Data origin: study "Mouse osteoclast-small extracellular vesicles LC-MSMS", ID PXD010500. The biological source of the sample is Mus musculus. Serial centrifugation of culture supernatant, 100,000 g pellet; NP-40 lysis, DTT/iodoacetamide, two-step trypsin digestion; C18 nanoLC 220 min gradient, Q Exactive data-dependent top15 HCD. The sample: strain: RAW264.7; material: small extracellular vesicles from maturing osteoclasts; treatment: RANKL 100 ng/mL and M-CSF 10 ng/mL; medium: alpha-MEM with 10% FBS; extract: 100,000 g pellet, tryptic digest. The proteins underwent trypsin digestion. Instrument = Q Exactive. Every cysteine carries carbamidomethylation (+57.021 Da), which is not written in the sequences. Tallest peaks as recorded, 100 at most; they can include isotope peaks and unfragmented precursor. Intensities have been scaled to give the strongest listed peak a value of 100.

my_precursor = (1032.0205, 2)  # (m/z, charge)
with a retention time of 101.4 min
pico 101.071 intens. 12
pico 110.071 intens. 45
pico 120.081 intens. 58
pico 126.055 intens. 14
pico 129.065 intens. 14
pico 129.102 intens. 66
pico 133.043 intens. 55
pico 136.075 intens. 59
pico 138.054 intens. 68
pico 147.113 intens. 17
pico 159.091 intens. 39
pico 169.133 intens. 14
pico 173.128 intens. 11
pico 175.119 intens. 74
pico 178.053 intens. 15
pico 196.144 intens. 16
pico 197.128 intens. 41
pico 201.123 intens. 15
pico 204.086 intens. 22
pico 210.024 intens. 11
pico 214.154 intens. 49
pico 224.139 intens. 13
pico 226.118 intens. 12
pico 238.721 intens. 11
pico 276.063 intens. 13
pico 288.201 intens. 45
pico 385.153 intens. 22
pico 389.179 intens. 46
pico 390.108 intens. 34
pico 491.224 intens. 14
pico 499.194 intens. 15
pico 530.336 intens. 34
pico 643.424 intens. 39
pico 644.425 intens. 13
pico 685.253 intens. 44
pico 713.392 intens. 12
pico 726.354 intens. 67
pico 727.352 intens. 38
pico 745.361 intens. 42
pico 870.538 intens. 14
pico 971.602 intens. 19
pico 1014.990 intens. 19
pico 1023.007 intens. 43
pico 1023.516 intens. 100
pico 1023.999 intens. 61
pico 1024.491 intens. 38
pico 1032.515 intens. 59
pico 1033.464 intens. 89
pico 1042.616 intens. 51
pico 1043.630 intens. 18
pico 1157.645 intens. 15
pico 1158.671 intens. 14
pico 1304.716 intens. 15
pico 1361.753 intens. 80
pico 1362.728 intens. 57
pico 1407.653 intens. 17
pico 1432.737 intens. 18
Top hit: QLCDNAGFDATNILNKLR
P(correct): 0.99
Monoisotopic mass: 2062.0266 Da; Error: -0.1 ppm; Bonds covered: 10 of 17; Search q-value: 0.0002; Protein: T-complex protein 1 subunit eta (Cct7, P80313); Residues: 448-465; Observed mass: 2062.026 Da; Stretches of unproven order: Q1-A6, N12-I13, N15-K16
Ions assigned:
101.07  a1
120.08  imm(F)
129.07  AG internal
133.04  imm(C(cam))
175.12  y1
214.15  a2
224.14  b2-H2O
276.06  CD internal
288.20  y2
385.15  b3-NH3
390.11  CDN internal
499.19  b4-H2O
530.34  y4
643.42  y5
644.43  y5 isotope
685.25  b6-NH3
870.54  y7
971.60  y8
1023.01  prec-H2O++
1023.52  prec-NH3++
1042.62  y9
1157.65  y10
1304.72  y11
1361.75  y12